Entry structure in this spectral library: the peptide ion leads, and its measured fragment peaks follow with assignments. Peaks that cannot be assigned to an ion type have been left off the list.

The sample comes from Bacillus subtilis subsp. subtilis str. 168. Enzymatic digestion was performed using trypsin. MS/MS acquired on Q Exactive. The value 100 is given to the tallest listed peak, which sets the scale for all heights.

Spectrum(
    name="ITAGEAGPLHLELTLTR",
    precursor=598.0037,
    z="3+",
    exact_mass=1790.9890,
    peaks=[(101.072, 11, "int. AG-CO"), (102.055, 9, "imm. E"), (110.072, 39, "imm. H"), (129.067, 9, "int. AG"), (145.097, 25, "int. TA-CO"), (155.082, 10, "int. GP"), (173.093, 15, "int. TA"), (175.118, 23, "y1"), (187.072, 13, "int. GE"), (187.144, 100, "a2"), (197.129, 74, "b2-H2O"), (215.139, 46, "b2"), (251.150, 9, "int. LH"), (258.108, 27, "int. AGE"), (491.787, 13, "y8++"), (603.382, 17, "y5"), (625.369, 23, "y11++"), (732.429, 19, "y6"), (753.913, 35, "y14++"), (789.435, 33, "y15++"), (845.509, 26, "y7"), (982.568, 38, "y8"), (1192.707, 20, "y10"), (1249.713, 16, "y11"), (1320.750, 31, "y12")]
)
Estimated probability: 0.99

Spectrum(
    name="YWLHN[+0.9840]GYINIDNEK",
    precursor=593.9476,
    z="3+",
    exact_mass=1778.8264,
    peaks=[(102.055, 7, "imm. E"), (110.072, 35, "imm. H"), (129.102, 21, "y1-H2O"), (130.067, 5, "y2-NH3++"), (130.087, 11, "y1-NH3"), (136.076, 100, "imm. Y"), (147.113, 18, "y1"), (159.092, 10, "imm. W"), (187.087, 7, "y3-NH3++"), (200.139, 10, "int. IN-CO"), (223.155, 4, "int. LH-CO"), (228.134, 10, "int. IN"), (230.078, 6, "int. DN"), (251.151, 15, "int. LH"), (276.156, 7, "y2"), (310.114, 4, "int. HN[+0.9840]G"), (322.154, 8, "a2"), (350.152, 9, "b2"), (373.171, 6, "y3-NH3"), (390.199, 27, "y3"), (473.179, 7, "int. HN[+0.9840]GY"), (505.225, 31, "y4"), (618.305, 18, "y5"), (715.322, 14, "b5"), (732.352, 31, "y6"), (772.339, 12, "b6"), (907.413, 7, "a7"), (935.402, 30, "b7")]
)
Estimated probability: 0.95

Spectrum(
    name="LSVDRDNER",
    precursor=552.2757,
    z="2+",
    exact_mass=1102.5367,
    peaks=[(112.087, 5, "imm. R-NH3"), (158.093, 3, "y1-NH3"), (159.112, 3, "int. SV-CO"), (173.128, 7, "a2"), (175.119, 28, "y1"), (187.108, 1, "int. SV"), (201.123, 8, "b2"), (282.181, 1, "b3-H2O"), (304.161, 1, "y2"), (418.205, 15, "y3"), (515.219, 1, "y4-H2O"), (533.232, 3, "y4"), (672.305, 2, "y5-NH3"), (686.348, 9, "b6"), (689.333, 13, "y5"), (787.334, 8, "y6-NH3"), (800.385, 2, "b7"), (886.399, 6, "y7-NH3"), (901.436, 5, "a8"), (929.434, 11, "b8"), (973.434, 11, "y8-NH3"), (1103.543, 100, "parent")]
)
Estimated probability: 0.99

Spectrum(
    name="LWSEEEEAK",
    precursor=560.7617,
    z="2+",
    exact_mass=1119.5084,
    peaks=[(102.055, 6, "imm. E"), (129.102, 11, "y1-H2O"), (130.086, 10, "y1-NH3"), (147.113, 15, "y1"), (159.091, 34, "imm. W"), (217.082, 5, "int. SE"), (218.151, 25, "y2"), (241.081, 6, "int. EE-H2O"), (259.092, 9, "int. EE"), (272.176, 55, "a2"), (300.171, 23, "b2"), (329.181, 4, "y3-H2O"), (346.126, 7, "int. SEE"), (347.195, 9, "y3"), (388.134, 8, "int. EEE"), (475.169, 5, "int. SEEE"), (476.236, 5, "y4"), (605.276, 7, "y5"), (734.322, 4, "y6"), (821.352, 100, "y7"), (1007.438, 9, "y8")]
)
Estimated probability: 0.99